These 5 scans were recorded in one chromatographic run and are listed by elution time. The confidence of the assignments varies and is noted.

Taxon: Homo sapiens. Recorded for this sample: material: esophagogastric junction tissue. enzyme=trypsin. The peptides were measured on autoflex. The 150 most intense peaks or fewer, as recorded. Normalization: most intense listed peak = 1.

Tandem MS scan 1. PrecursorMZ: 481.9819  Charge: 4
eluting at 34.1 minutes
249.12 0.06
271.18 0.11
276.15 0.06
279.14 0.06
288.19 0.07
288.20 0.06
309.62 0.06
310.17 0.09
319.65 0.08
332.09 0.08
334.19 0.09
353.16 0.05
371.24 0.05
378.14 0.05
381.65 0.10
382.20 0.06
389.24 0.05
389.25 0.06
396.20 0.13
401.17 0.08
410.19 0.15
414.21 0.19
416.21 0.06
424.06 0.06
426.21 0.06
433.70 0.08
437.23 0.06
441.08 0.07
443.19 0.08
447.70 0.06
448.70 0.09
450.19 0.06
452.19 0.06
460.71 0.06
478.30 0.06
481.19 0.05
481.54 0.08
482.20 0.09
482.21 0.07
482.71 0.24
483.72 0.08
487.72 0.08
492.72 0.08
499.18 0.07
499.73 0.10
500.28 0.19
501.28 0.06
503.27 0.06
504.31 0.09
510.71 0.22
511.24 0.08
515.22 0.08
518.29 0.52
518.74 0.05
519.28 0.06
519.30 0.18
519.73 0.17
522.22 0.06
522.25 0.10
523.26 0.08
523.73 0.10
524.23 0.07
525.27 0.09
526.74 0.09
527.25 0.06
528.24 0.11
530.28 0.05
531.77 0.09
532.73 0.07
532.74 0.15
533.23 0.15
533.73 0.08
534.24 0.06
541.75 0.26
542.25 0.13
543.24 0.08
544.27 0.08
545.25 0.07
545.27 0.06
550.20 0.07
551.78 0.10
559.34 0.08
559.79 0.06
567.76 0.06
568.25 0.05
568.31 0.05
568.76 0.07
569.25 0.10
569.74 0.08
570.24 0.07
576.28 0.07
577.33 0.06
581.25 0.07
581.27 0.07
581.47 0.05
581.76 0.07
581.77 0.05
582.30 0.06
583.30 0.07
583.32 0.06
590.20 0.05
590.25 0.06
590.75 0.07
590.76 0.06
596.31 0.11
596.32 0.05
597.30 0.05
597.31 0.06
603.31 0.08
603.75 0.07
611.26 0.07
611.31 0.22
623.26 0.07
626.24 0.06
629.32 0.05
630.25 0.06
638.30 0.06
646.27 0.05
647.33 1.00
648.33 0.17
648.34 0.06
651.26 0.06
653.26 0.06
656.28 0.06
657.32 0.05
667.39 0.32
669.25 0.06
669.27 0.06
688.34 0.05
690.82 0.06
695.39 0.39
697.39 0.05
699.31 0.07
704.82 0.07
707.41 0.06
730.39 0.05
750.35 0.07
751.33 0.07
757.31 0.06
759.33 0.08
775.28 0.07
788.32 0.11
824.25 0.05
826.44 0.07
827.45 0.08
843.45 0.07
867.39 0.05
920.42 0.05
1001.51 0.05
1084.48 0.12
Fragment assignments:
288.20,y2
389.25,y3
518.29,y4
647.33,y5
843.45,y7
414.21,b3
545.25,b4
447.70,b7^2
541.75,b9^2
271.18,y2-17
371.24,y3-18
500.28,y4-18
629.32,y5-18
826.44,y7-17
576.28,y10-17^2
396.20,b3-18
532.74,b9-18^2
581.25,b10-18^2
481.19,internal HMPD
519.30,y4 M+1
542.25,b9^2 M+1
581.76,b10-18^2 M+1
648.34,y5 M+1
Peptide: YLHMPDHSTPVEETLR
Confidence: high, 90%
Other possibilities: nothing close
Bonds covered: 8 of 15 | Organism: Homo sapiens | Neutral mass: 1923.898 Da

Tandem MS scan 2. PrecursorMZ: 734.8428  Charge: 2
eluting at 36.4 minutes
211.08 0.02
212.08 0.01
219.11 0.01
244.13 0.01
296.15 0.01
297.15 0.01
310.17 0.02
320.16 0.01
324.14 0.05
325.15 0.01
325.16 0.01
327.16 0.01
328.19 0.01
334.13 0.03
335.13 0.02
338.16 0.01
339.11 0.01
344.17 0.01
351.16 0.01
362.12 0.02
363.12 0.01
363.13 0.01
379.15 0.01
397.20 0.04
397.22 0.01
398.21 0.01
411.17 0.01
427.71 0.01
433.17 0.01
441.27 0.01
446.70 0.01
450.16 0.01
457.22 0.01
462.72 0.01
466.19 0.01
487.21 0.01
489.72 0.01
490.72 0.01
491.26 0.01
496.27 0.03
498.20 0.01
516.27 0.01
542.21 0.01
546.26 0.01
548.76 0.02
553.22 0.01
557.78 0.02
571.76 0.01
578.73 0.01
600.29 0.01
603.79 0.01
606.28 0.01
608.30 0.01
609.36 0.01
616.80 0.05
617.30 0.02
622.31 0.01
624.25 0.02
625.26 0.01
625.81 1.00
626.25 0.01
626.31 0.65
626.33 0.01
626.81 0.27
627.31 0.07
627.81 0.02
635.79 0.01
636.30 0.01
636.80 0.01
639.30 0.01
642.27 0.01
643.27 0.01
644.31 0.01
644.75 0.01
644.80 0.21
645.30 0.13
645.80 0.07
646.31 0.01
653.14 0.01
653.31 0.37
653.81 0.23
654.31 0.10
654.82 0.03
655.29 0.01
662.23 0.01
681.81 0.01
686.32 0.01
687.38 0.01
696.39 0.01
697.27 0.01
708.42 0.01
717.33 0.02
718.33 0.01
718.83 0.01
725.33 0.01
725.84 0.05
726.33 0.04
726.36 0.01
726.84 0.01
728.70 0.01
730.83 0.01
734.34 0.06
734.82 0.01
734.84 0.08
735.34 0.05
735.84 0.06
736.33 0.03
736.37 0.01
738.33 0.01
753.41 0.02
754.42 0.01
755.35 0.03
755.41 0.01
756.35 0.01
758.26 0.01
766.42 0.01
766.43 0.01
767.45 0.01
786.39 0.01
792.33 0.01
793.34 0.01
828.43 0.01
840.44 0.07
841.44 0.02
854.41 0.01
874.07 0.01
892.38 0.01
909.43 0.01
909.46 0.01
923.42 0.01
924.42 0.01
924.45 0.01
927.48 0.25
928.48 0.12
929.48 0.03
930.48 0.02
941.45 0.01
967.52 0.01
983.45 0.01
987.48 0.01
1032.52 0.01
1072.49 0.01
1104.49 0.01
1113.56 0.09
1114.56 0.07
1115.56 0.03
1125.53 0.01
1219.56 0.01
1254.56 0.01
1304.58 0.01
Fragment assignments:
310.17,y2
397.20,y3
496.27,y4
609.36,y5
696.39,y6
753.41,y7
840.44,y8
927.48,y9
1113.56,y10
625.81,y11^2
542.21,b3
487.21,b8^2
1072.49,b9
909.46,y9-18
548.76,y10-17^2
616.80,y11-18^2
1304.58,b11-18
725.84,p-18^2
734.84,p^2
296.15,internal HW-28
324.14,internal HW
325.15,internal HW M+1
617.30,y11-18^2 M+1
626.31,y11^2 M+1
626.81,y11^2 M+2
627.31,y11^2 M+3
726.33,p-18^2 M+1
735.34,p^2 M+1
735.84,p^2 M+2
754.42,y7 M+1
928.48,y9 M+1
929.48,y9 M+2
930.48,y9 M+3
1114.56,y10 M+1
1115.56,y10 M+2
Peptide: W(diox)HWSSGSLVSYK
Confidence: high, 85%
Other possibilities: nothing close
Bonds covered: 10 of 11 | Neutral mass: 1467.671 Da

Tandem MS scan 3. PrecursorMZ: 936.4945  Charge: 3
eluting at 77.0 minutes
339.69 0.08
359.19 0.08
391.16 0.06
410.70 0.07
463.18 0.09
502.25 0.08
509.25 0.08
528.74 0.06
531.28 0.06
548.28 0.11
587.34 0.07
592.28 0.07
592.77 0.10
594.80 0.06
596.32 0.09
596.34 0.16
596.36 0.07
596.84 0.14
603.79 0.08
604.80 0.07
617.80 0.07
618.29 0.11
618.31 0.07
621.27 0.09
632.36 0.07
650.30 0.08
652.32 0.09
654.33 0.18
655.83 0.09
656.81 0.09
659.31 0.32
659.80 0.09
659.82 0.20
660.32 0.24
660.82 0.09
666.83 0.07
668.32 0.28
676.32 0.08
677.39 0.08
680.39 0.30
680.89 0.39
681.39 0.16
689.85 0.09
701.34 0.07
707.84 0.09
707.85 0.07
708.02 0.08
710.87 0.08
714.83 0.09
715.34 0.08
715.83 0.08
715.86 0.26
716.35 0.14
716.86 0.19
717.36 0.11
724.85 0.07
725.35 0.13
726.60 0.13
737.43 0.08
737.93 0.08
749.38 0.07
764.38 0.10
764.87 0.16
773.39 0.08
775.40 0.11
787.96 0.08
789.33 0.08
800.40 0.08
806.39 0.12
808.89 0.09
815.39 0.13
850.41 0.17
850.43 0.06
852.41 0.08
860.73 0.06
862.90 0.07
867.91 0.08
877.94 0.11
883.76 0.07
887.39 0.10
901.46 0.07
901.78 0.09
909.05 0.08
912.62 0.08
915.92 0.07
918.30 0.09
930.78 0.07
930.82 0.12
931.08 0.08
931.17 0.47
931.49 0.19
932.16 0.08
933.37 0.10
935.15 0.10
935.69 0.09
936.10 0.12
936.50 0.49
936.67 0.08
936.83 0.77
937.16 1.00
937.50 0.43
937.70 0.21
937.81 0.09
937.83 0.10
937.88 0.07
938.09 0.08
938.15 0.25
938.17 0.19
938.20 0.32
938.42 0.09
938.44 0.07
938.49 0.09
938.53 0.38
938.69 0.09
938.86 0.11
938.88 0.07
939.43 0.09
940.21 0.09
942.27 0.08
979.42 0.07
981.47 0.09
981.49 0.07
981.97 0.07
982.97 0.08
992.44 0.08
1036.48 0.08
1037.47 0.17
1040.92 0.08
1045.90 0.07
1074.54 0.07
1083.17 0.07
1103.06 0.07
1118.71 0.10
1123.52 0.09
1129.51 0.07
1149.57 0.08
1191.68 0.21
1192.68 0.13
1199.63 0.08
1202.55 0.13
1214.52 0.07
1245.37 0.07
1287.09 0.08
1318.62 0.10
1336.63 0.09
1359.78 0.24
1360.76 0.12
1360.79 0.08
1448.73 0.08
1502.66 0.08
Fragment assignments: no assignments
Peptide: none found
Neutral mass: 2806.462 Da

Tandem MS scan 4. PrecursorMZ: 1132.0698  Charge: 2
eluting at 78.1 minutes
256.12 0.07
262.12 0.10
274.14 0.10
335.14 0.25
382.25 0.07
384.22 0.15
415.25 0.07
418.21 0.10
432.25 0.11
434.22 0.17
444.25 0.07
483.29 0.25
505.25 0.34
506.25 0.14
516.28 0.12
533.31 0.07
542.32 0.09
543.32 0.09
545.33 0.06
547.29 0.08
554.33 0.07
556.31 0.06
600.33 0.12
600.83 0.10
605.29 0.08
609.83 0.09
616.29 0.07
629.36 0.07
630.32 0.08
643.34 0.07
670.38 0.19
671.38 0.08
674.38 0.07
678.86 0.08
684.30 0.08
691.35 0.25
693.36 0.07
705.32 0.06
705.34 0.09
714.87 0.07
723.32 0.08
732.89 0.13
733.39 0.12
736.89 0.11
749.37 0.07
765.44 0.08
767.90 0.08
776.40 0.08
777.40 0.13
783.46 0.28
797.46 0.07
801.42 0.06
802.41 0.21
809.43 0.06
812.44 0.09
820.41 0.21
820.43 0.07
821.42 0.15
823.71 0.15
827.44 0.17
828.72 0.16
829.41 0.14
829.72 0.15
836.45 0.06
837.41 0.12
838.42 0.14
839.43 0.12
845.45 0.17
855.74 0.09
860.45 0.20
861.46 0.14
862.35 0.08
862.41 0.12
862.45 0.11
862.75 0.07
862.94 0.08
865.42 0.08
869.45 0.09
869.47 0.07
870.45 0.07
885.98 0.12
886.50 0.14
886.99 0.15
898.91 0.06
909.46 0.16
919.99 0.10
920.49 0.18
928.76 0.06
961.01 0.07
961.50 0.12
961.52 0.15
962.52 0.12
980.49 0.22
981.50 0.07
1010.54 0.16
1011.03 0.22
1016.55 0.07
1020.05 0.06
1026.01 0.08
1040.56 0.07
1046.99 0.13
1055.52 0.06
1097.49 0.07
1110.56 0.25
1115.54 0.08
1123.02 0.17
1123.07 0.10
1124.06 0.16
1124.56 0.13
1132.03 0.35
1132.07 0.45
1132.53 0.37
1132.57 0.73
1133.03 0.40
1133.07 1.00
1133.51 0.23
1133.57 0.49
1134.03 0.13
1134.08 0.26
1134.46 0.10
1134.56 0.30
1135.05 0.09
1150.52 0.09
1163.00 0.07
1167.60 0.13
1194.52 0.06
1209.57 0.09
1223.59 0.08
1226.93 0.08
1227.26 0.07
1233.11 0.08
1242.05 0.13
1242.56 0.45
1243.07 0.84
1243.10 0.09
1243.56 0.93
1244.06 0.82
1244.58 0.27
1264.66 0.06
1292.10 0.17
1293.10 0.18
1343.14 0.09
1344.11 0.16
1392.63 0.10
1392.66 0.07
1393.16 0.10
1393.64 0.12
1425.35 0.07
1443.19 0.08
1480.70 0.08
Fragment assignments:
335.14,y2
434.22,y3
505.25,y4
691.35,y6
838.42,y7
909.46,y8
980.49,y9
1223.59,y11
1480.70,y13
542.32,b5
670.38,b6
783.46,b7
1040.56,b9
820.41,y7-18
765.44,b7-18
1123.07,p-18^2
1132.07,p^2
506.25,y4 M+1
671.38,b6 M+1
1132.57,p^2 M+1
1133.07,p^2 M+2
1133.57,p^2 M+3
Peptide: TLDLVQLEQNEAAFSVAVC(cam)R
Confidence: very high, 99%
Other possibilities: nothing close
Bonds covered: 11 of 19 | Organism: Homo sapiens | Neutral mass: 2262.125 Da

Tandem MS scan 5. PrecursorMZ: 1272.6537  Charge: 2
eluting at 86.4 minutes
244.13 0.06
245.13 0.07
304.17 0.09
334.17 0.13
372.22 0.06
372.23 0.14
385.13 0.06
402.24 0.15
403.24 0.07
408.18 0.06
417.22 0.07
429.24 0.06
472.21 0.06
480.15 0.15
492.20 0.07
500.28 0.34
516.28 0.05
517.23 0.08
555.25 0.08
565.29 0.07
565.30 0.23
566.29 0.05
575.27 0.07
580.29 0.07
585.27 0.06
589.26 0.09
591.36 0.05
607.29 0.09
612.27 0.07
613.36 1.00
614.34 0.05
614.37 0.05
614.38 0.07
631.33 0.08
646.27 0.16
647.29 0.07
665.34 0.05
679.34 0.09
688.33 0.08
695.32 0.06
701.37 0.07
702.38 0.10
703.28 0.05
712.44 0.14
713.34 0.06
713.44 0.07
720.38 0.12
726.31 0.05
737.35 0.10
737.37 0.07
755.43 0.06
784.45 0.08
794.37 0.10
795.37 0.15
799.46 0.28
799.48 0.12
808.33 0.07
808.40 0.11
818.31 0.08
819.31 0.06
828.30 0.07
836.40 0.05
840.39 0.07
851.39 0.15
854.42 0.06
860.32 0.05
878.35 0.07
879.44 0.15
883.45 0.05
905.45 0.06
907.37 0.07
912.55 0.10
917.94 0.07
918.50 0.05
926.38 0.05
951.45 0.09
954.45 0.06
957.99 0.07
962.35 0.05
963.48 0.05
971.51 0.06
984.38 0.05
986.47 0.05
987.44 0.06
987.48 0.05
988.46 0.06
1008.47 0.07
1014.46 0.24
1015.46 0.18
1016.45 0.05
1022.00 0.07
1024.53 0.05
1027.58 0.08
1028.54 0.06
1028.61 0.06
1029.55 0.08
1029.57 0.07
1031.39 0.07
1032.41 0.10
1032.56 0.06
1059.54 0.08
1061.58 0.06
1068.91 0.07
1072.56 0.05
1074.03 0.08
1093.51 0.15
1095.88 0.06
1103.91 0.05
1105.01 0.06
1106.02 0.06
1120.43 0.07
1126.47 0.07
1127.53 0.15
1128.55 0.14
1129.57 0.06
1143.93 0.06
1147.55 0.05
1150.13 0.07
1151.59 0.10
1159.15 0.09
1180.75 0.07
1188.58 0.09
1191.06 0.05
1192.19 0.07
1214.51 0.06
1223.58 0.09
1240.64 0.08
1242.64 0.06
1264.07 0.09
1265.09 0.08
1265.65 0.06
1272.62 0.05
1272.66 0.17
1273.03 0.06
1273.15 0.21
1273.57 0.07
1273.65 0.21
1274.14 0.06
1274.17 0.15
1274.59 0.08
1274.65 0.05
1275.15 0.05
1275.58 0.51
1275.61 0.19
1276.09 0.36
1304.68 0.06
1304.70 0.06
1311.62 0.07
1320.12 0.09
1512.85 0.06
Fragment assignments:
244.13,y2
372.23,y3
500.28,y4
613.36,y5
712.44,y6
799.46,y7
912.55,y8
1027.58,y9
1304.68,y11
402.24,b3
565.30,b4
679.34,b5
794.37,b6
851.39,b7
1014.46,b8
1127.53,b9
1240.64,b10
1512.85,y13-18
1223.58,b10-17
1272.66,p^2
403.24,b3 M+1
614.37,y5 M+1
713.44,y6 M+1
1015.46,b8 M+1
1273.15,p^2 M+1
1273.65,p^2 M+2
Peptide: (+26)-LYVYNDGYLLNYDLSVLQKPQ
Confidence: high, 90%
Other possibilities: nothing close
Bonds covered: 16 of 20 | Organism: Homo sapiens | Neutral mass: 2543.293 Da